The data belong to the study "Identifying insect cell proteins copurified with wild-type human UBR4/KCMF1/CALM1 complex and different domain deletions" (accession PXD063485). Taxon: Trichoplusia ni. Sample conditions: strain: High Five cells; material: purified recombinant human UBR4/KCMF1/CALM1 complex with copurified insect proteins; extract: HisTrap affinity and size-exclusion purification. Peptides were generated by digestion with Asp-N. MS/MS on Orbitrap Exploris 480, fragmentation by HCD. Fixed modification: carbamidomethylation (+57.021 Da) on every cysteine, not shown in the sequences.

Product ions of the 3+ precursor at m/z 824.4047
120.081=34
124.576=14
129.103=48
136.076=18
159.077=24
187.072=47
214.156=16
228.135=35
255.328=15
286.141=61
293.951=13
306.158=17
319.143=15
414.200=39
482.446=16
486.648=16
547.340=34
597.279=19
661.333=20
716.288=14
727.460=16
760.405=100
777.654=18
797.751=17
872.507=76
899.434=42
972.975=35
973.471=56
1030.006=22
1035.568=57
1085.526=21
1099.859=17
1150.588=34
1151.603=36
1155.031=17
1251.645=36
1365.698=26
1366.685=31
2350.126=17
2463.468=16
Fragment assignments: y2+ at 306.158, y4+ at 547.340, y7+ at 872.507, y8+ at 1035.568, y9+ at 1150.588, y10+ at 1251.645, y11+ at 1365.698, y16++ at 899.434, y17++ at 972.975, b2+ at 187.072, b3+ at 286.141, b4+ at 414.200, a2+ at 159.077, VQ internal at 228.135, NGF internal at 319.143, immonium F at 120.081, immonium Y at 136.076, y17++ isotope at 973.471
Candidate sequences:
1. DAVQIFGGNGFNTDYPVEKLMR	confident
Elemental formula: C110H167N29O34S
Calculated monoisotopic mass: 2470.1951 Da
Share of listed intensity explained: 57%
Cleavages seen: 12 of 21
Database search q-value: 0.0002
Source protein: Medium-chain specific acyl-CoA dehydrogenase, mitochondrial (LOC113507884, A0A7E5X1R8)
Neutral mass: 2470.192 Da
Residues the ladder does not order: D1-A2, G7-F11, P16-E18, K19-L20, M21-R22